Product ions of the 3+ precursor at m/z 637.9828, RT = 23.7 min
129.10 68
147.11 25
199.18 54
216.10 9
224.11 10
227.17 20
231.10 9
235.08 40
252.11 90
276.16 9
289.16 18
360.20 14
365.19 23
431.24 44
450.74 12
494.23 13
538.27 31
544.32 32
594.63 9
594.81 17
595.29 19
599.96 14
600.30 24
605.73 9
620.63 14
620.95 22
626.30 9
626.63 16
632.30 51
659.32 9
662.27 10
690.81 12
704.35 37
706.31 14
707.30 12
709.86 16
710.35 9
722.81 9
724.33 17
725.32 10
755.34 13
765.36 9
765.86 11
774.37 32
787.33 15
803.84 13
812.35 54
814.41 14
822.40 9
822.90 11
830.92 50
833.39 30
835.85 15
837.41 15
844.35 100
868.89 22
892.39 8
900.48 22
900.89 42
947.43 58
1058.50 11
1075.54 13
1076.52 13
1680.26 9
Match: NHLETEIKNEC(cam)IAAGGR
Conf.: near certain, 99%
Calculated monoisotopic mass: 1910.9269 Da
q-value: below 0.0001
Observed mass: 1910.927 Da
Labelled peaks: [(224.11, "a2"), (231.10, "internal ET"), (235.08, "b2-NH3"), (252.11, "b2"), (289.16, "y3"), (360.20, "y4"), (365.19, "b3"), (431.24, "y5"), (494.23, "b4"), (538.27, "y10++"), (544.32, "y6"), (594.81, "y11++"), (632.30, "parent-NH3+++"), (704.35, "y7"), (706.31, "b6-H2O"), (707.30, "b6-NH3"), (709.86, "y13++"), (724.33, "b6"), (765.36, "y14-H2O++"), (765.86, "y14-NH3++"), (774.37, "y14++"), (822.40, "y15-NH3++"), (822.90, "y15-NH3++ 13C"), (830.92, "y15++"), (833.39, "y8"), (837.41, "b7"), (947.43, "y9"), (1058.50, "y10-NH3"), (1075.54, "y10")]

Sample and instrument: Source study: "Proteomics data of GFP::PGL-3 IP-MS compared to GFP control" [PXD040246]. Organism of origin: Caenorhabditis elegans. Sample details: material: embryos; treatment: heat stress (26 °C); extract: GFP-Trap immunoprecipitation. The proteins underwent trypsin digestion. Mass spectrometer: Orbitrap Exploris 480. Fragmentation method: HCD.